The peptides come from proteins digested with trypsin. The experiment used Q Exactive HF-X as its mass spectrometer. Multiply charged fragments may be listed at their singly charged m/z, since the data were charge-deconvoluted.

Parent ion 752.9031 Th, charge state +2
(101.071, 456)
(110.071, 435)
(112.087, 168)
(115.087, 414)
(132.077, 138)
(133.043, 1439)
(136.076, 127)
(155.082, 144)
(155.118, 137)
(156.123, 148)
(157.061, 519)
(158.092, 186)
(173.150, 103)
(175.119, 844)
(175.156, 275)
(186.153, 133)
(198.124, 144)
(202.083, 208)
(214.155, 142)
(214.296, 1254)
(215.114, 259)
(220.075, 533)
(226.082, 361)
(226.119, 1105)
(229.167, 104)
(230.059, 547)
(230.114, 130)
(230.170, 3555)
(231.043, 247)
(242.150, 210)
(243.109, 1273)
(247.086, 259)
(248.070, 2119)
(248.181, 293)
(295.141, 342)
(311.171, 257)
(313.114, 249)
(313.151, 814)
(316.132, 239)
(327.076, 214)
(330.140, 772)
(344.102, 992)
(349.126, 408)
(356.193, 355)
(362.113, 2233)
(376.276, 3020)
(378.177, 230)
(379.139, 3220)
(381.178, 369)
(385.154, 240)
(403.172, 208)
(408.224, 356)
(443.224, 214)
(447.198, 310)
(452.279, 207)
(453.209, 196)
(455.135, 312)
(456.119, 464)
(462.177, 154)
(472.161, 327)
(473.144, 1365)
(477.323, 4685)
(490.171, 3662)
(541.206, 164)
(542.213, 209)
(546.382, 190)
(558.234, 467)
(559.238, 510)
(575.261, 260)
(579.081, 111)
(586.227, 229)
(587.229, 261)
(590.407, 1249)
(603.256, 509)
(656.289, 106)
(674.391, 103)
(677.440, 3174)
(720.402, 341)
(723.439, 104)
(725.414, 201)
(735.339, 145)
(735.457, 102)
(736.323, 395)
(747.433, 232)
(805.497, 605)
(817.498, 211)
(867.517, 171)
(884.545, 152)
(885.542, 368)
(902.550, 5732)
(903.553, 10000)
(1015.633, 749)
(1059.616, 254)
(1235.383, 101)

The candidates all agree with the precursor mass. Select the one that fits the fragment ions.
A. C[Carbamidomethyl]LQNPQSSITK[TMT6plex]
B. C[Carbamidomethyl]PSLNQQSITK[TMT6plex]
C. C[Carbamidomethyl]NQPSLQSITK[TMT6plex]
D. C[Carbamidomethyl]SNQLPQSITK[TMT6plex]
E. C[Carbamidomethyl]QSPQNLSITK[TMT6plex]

D; C[Carbamidomethyl]SNQLPQSITK[TMT6plex]. b and y ion matches: 4 for A, 5 for B, 6 for C, 11 for D and 4 for E.

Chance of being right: 0.99
Assigned peaks: 101.07 is Q immonium | 133.04 is a1 | 198.12 is PQ-CO internal | 202.08 is SN internal | 214.16 is QL-CO internal | 215.11 is NQ-CO internal | 220.08 is a2 | 226.12 is PQ internal | 230.06 is b2-H2O | 230.17 is cleaved tag | 242.15 is QL internal | 243.11 is NQ internal | 248.07 is b2 | 295.14 is PQS-H2O internal | 313.15 is PQS internal | 330.14 is SNQ internal | 344.10 is b3-H2O | 356.19 is NQL internal | 362.11 is b3 | 376.28 is y1 | 443.22 is SNQL internal | 462.18 is a4 | 472.16 is b4-H2O | 473.14 is b4-NH3 | 477.32 is y2 | 490.17 is b4 | 575.26 is a5 | 586.23 is b5-NH3 | 590.41 is y3 | 603.26 is b5 | 677.44 is y4 | 805.50 is y5 | 884.55 is y6-H2O | 902.55 is y6 | 1015.63 is y7